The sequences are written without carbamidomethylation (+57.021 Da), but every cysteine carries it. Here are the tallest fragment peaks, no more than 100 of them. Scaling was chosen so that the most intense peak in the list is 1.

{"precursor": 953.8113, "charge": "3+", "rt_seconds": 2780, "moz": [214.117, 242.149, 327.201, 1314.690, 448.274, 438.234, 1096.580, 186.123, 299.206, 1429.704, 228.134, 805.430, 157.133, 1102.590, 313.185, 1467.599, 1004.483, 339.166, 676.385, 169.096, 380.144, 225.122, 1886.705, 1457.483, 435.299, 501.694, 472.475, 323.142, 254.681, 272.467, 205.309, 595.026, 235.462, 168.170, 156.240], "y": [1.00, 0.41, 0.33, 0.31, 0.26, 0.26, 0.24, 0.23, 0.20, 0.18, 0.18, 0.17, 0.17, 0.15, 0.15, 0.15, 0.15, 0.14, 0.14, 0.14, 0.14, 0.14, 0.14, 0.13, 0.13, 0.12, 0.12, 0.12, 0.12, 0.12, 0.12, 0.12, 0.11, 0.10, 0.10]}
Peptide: AAALQLNVAESNTFDAFYKEVESTLK [very likely]
PTMs: none | Chemical formula: C128H199N31O43 | Calculated mass: 2858.4338 Da | Matched intensity: 62% | Protein: Short-chain dehydrogenase/reductase SDR (Fjoh_4280, A5FBX9) | Position in protein: 57-82 | Order not fixed by the main ion series: Q5-A9, E10-F14, A16-F17, Y18-K19, V21-E22, S23-K26
Identified fragments: 214.117 b3, 242.149 int LQ, 327.201 b4, 1314.690 y11, 448.274 y4, 438.234 b5-NH3, 1096.580 y9, 186.123 a3, 299.206 a4, 1429.704 y12, 228.134 int LN, 805.430 y7, 313.185 int ALQ, 1004.483 y17++, 676.385 y6

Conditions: This one is from Flavobacterium johnsoniae UW101. Recorded for this sample: strain: UW101; material: soluble fraction; extract: SDS-PAGE gel bands, trypsin digest. The digestion used trypsin. Measurements were performed with Orbitrap Fusion Lumos as the instrument.